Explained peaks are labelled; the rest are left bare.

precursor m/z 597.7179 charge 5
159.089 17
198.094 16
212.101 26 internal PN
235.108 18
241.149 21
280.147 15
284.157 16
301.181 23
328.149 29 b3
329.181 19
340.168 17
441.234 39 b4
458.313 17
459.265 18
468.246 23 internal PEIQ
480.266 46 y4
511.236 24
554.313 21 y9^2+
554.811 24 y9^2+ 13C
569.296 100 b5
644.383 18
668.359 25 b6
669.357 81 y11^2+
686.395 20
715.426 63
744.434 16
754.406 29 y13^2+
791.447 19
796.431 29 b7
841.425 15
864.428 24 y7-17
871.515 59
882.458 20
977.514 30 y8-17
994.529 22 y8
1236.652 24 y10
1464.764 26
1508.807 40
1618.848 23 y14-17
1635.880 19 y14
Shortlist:
1) TPEIQVQALTGPNQGITEILMNRPHAR, 90%
Modified residues: none | Share of listed intensity explained: 54% | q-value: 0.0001 | Protein: Enoyl Coenzyme A hydratase domain containing 2 (Predicted), isoform CRA_a (Echdc2, A6JYU2) | Protein positions: 31-57 | Species: Rattus norvegicus | Measured neutral mass: 2983.553 Da

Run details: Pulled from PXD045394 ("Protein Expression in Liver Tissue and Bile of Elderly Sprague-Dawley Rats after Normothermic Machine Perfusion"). Derived from Rattus norvegicus. Experimental condition: strain: Sprague-Dawley; material: liver tissue. Proteins were proteolysed with trypsin. Acquisition was done on impact II.